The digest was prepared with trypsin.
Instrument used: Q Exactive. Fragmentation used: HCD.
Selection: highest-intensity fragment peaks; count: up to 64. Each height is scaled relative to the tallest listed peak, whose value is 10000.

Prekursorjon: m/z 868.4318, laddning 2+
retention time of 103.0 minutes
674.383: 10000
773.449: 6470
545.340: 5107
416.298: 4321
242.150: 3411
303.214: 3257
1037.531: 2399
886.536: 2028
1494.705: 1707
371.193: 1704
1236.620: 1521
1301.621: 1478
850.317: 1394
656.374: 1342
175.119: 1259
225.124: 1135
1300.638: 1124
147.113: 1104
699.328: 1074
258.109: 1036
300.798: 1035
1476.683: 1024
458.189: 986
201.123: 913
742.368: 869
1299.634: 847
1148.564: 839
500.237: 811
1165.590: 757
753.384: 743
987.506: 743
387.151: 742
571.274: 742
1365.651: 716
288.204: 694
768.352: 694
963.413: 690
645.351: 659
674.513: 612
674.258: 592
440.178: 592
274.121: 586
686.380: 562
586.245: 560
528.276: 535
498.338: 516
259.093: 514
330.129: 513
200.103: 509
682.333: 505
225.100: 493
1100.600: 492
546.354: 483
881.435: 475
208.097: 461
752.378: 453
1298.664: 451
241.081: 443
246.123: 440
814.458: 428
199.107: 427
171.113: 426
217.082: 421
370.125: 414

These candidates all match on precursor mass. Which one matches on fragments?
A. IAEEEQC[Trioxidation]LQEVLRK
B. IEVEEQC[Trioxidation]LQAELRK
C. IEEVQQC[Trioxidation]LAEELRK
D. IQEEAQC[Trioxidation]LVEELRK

Choice D (IQEEAQC[Trioxidation]LVEELRK). Matching the b and y ions to the spectrum gives 3 for A, 4 for B, 5 for C and 19 for D.

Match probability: 90%
Fragment ions:
| m/z | ion |
|---|---|
| 147.113 | y1 |
| 303.214 | y2 |
| 416.298 | y3 |
| 545.340 | y4 |
| 674.383 | y5 |
| 773.449 | y6 |
| 886.536 | y7 |
| 1037.531 | y8 |
| 1165.590 | y9 |
| 1236.620 | y10 |
| 1365.651 | y11 |
| 1494.705 | y12 |
| 242.150 | b2 |
| 371.193 | b3 |
| 500.237 | b4 |
| 571.274 | b5 |
| 699.328 | b6 |
| 850.317 | b7 |
| 963.413 | b8 |
| 656.374 | y5-H2O |
| 1148.564 | y9-NH3 |
| 1476.683 | y12-H2O |
| 225.124 | b2-NH3 |
| 200.103 | int(AQ) |
| 241.081 | int(EE-H2O) |
| 258.109 | int(QE) |
| 259.093 | int(EE) |
| 330.129 | int(EEA) |
| 387.151 | int(QEE) |
| 458.189 | int(QEEA) |
| 528.276 | int(EELR) |